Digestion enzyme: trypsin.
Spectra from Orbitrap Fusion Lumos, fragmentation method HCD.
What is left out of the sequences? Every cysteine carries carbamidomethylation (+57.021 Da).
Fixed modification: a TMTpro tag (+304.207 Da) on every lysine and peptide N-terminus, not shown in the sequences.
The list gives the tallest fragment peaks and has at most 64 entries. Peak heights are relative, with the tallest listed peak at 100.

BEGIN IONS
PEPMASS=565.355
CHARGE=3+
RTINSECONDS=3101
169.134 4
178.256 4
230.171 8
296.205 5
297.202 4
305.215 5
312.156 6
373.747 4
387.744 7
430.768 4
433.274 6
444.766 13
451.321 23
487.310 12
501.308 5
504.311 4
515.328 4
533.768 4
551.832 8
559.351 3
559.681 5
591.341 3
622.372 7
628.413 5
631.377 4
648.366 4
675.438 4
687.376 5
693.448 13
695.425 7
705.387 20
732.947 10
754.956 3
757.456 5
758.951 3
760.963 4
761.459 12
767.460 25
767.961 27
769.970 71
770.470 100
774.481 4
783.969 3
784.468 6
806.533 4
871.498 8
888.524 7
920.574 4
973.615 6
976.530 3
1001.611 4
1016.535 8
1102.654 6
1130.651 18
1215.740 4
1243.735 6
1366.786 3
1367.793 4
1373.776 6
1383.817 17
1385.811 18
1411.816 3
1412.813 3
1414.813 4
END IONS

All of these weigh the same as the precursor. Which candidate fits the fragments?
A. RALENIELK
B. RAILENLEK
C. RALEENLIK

A; RALENIELK.

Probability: 99%
Peak identities: 451.321 (y1) | 693.448 (y3) | 806.533 (y4) | 920.574 (y5) | 774.481 (b4) | 387.744 (b4++) | 888.524 (b5) | 444.766 (b5++) | 1001.611 (b6) | 501.308 (b6++) | 1130.651 (b7) | 1243.735 (b8) | 622.372 (b8++) | 675.438 (y3-H2O) | 1215.740 (y8-H2O) | 515.328 (b2-NH3) | 628.413 (b3-NH3) | 757.456 (b4-NH3) | 871.498 (b5-NH3) | 973.615 (a6) | 1102.654 (a7) | 559.351 (p-H2O+++) | 559.681 (p-NH3+++) | 305.215 (intact tag)